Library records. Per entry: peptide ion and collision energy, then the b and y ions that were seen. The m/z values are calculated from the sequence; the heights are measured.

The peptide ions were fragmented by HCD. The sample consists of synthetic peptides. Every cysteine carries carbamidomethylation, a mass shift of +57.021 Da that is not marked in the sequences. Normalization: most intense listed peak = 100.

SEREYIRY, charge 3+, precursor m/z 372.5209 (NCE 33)
182.081 = 26 [y1],
217.082 = 9 [b2],
338.182 = 77 [y2],
373.183 = 31 [b3],
450.240 = 55 [y6^2],
451.266 = 100 [y3],
502.226 = 25 [b4],
514.762 = 69 [y7^2],
614.330 = 32 [y4],
665.289 = 8 [b5],
743.372 = 17 [y5]

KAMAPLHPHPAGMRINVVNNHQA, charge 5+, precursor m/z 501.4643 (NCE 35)
200.139 = 22 [b2],
218.114 = 48 [y2],
328.513 = 4 [b9^3],
331.180 = 9 [b3],
355.172 = 44 [y3],
375.210 = 39 [b7^2],
402.217 = 57 [b4],
492.266 = 100 [b9^2],
499.270 = 17 [b5],
507.597 = 48 [y14^3],
553.283 = 22 [y15^3],
574.973 = 39 [b16^3],
585.634 = 9 [y16^3],
604.821 = 9 [b12^2],
607.996 = 22 [b17^3],
612.354 = 35 [b6],
631.320 = 22 [y17^3],
676.846 = 39 [y12^2],
679.033 = 13 [b19^3],
682.327 = 13 [y6],
701.366 = 17 [y19^3],
712.365 = 48 [y13^2],
725.045 = 9 [y20^3],
749.413 = 39 [b7],
760.891 = 65 [y14^2],
829.421 = 13 [y15^2],
877.947 = 22 [y16^2]

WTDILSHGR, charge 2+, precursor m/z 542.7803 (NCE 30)
175.119 = 12 [y1],
232.140 = 10 [y2],
285.161 = 6 [y5^2],
288.134 = 21 [b2],
341.703 = 4 [y6^2],
369.199 = 15 [y3],
399.217 = 9 [y7^2],
403.161 = 25 [b3],
449.741 = 18 [y8^2],
456.231 = 59 [y4],
516.245 = 9 [b4],
569.315 = 72 [y5],
682.399 = 34 [y6],
797.426 = 100 [y7],
898.474 = 60 [y8]

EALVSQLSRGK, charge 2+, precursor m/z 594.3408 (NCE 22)
201.087 = 19 [b2],
204.134 = 9 [y2],
314.171 = 44 [b3],
413.239 = 22 [b4],
437.759 = 19 [y8^2],
447.267 = 22 [y4],
494.301 = 47 [y9^2],
529.819 = 19 [y10^2],
560.352 = 16 [y5],
688.410 = 19 [y6],
741.414 = 3 [b7],
775.442 = 100 [y7],
874.510 = 31 [y8],
984.547 = 9 [b9]

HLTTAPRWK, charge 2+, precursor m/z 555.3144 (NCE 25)
147.113 = 5 [y1],
251.150 = 86 [b2],
352.198 = 7 [b3],
482.262 = 9 [b8^2],
486.785 = 7 [y8^2],
524.283 = 6 [b5],
586.346 = 9 [y4],
657.383 = 4 [y5],
758.431 = 12 [y6],
859.478 = 100 [y7],
972.562 = 18 [y8]